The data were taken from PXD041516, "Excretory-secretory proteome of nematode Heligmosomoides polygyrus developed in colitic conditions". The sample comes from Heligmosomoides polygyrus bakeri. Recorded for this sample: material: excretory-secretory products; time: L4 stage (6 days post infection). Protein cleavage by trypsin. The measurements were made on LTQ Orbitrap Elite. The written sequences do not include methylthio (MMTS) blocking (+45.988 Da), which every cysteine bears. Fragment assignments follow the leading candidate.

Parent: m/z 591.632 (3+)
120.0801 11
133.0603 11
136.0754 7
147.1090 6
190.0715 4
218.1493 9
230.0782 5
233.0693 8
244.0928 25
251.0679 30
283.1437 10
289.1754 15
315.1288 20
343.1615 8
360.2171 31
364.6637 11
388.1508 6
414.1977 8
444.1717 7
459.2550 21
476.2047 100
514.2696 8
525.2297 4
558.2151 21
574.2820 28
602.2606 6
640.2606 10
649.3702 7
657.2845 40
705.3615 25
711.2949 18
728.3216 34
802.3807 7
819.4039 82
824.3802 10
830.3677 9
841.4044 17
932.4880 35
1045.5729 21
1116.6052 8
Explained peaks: y2 at 218.1493, y7 at 705.3615, y8 at 819.4039, y9 at 932.4880, y10 at 1045.5729, y11 at 1116.6052, b2 at 244.0928, b3 at 315.1288, b4 at 444.1717, b5 at 558.2151, b6 at 657.2845, b7 at 728.3216, b8 at 841.4044, y8-NH3 at 802.3807, b6-NH3 at 640.2606, b7-NH3 at 711.2949, b8-NH3 at 824.3802, int ND at 230.0782, int ENV at 343.1615, int AENV at 414.1977
Peptide matches:
- DQAENVALINDMVAAAK [0.99]
Theoretical neutral mass: 1771.8774 Da
Backbone bonds with an ion: 10 of 16
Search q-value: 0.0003
Observed mass: 1771.874 Da
Order not shown by the fragments: D1-Q2, D11-A15, A16-K17